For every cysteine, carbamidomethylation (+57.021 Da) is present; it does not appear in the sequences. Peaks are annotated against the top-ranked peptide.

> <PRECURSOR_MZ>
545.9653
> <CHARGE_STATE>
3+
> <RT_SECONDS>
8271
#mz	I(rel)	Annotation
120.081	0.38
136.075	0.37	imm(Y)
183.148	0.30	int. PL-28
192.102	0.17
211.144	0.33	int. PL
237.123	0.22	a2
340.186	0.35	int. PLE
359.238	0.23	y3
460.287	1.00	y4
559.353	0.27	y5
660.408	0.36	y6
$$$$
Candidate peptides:
1) YTPLEVAMATVTALR	0.90
Calculated monoisotopic mass: 1634.8702 Da
Error: +2.4 ppm
Share of listed intensity explained: 86%
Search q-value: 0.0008
Precursor neutral mass: 1634.874 Da
Order not shown by the fragments: Y1-A9, A13-R15

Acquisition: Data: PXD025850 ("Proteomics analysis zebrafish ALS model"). organism=Danio rerio. Conditions of this sample: material: whole larvae; time: 6 days post fertilization. The peptides come from proteins digested with trypsin. Acquisition was done on Q Exactive.